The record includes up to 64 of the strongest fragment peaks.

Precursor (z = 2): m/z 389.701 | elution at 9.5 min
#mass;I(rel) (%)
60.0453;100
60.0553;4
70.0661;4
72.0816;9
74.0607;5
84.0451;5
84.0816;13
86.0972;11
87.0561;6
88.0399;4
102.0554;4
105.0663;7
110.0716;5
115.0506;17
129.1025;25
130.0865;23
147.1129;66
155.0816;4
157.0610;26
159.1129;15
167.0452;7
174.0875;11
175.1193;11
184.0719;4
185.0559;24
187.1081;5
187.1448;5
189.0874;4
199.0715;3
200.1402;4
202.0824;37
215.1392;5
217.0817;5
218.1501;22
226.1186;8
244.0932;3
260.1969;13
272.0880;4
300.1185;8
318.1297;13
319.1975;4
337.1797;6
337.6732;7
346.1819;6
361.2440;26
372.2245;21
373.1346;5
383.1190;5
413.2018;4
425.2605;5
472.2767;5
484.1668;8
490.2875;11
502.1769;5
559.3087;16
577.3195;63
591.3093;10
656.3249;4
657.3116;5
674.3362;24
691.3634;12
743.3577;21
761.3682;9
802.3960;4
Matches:
- SNSETIK, 99%
Monoisotopic mass: 777.3868 Da
Intensity explained: 69%
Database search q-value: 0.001
Precursor neutral mass: 777.387 Da
Order taken from the database: none
Interpreted peaks: {"a1": 60.05, "y1": 147.11, "y5": 577.32, "b2": 202.08, "y3": 361.24, "y1-H2O": 129.10, "y6-NH3": 674.34, "b2-NH3": 185.06, "y1-NH3": 130.09, "y5-H2O": 559.31, "SET internal": 318.13, "y2": 260.20, "immonium K-NH3": 84.08, "y6": 691.36, "immonium L/I": 86.10, "a2": 174.09, "y4": 490.29, "SET-H2O internal": 300.12, "y6-NH3++": 337.67, "immonium N": 87.06, "y6-H2O++": 337.18, "y6++": 346.18, "SE internal": 217.08, "b5-NH3": 502.18, "TI-CO internal": 187.14, "TI internal": 215.14, "immonium T": 74.06, "y4-H2O": 472.28, "immonium E-H2O": 84.05, "immonium E": 102.06, "b2-H2O": 184.07, "SE-CO internal": 189.09, "b3-NH3": 272.09, "SE-H2O internal": 199.07}

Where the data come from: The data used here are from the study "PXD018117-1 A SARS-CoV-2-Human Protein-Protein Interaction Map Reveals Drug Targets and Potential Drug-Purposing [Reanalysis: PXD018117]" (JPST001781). Digestion protease: trypsin. Data acquired on Q Exactive Plus.